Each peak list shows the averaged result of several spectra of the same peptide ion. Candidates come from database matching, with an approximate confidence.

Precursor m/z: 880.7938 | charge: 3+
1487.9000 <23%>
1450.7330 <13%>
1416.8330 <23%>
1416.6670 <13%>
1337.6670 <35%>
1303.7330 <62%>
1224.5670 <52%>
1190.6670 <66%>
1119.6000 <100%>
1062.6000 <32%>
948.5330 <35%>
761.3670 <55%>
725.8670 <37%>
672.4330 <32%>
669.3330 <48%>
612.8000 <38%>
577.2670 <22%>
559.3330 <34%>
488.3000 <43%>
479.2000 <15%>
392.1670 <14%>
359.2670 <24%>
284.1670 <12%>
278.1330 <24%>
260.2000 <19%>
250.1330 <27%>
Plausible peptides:
  NYNSQTAFQVAIIAGNFELAEVIK (0.99)
PTMs: none
Elemental formula: C120H186N30O37
Backbone bonds with an ion: 14 of 23
Protein's organism: Rattus norvegicus
Order not shown by the fragments: N1-N3, Q5-V10, F17-E18, I23-K24
Peaks accounted for:
260.20,y2 +IK
359.27,y3 +V
488.30,y4 +E
559.33,y5 +A
672.43,y6 +L
948.53,y8 +FE
1062.60,y9 +N
1119.60,y10 +G
1190.67,y11 +A
1303.73,y12 +I
1416.83,y13 +I
1487.90,y14 +A
392.17,b3 +NYN
479.20,b4 +S
1224.57,b11
1337.67,b12 +I
1450.73,b13 +I

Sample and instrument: Taxon: Rattus norvegicus. The experiment used CID for fragmentation.